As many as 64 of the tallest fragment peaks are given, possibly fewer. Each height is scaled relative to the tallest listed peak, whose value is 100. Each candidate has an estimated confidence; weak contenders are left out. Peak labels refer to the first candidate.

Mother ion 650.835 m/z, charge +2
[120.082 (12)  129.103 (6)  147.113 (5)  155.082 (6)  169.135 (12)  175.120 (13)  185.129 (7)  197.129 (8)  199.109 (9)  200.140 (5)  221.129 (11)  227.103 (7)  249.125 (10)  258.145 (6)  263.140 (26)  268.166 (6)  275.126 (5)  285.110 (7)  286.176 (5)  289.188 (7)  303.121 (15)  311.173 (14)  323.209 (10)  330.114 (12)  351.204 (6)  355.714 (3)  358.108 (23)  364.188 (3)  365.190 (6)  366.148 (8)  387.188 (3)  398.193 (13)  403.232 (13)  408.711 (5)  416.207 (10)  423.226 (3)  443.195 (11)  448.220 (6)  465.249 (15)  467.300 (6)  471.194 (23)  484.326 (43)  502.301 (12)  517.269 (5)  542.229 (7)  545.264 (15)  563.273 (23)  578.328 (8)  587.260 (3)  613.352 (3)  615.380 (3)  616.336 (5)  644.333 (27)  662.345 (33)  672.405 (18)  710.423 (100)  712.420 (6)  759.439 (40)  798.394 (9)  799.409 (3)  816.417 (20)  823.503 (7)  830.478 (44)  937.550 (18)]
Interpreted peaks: 147.113 (y1 +K), 289.188 (y3 +AA), 403.232 (y4 +N), 502.301 (y5 +V), 615.380 (y6 +I), 672.405 (y7 +G), 759.439 (y8 +S), 830.478 (y9 +A), 358.108 (b3 +C[Pyro-carbamidomethyl]DV), 471.194 (b4 +I), 542.229 (b5 +A), 129.103 (y1-H2O), 200.140 (y2-H2O), 330.114 (a3), 443.195 (a4), 258.145 (int SGI)
Assignment: C[Pyro-carbamidomethyl]DVIASGIVNAAK
Est. probability: 0.70
Alternatives: none
Observed mass: 1299.655 Da

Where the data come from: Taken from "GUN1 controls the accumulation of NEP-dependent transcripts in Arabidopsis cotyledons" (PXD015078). This sample is of Arabidopsis thaliana origin. The peptides come from proteins digested with trypsin. The instrument in this experiment was Q Exactive.